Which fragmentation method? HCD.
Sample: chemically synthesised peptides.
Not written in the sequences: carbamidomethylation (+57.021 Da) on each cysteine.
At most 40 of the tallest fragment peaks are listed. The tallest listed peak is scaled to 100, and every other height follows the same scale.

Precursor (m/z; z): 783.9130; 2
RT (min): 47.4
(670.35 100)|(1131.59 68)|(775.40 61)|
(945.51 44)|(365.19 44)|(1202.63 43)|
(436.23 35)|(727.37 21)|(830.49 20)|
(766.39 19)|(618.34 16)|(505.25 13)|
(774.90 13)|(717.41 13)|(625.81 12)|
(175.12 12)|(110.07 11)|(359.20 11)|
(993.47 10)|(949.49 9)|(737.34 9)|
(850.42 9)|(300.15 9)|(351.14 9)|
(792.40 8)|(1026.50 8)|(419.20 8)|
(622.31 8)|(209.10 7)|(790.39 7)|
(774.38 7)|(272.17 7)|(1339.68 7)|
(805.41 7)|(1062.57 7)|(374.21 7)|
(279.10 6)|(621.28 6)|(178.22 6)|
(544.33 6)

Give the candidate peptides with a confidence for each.
INHAWDLVLMQAR
Assignment confidence: very high

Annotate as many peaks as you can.
y11 2+: 670.35
y9: 1131.59
prec-NH3 2+: 775.40
y8: 945.51
b3: 365.19
y10: 1202.63
b4: 436.23
y12 2+: 727.37
y7: 830.49
y5: 618.34
y4: 505.25
prec-H2O 2+: 774.90
y6: 717.41
y1: 175.12
imm. H: 110.07
y6 2+: 359.20
b8: 949.49
b6: 737.34
b7: 850.42
b4-NH3: 419.20
b5: 622.31
int HA: 209.10
y11: 1339.68
b9: 1062.57
y3: 374.21

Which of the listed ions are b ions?
b3, b4, b5, b6, b7, b8 and b9.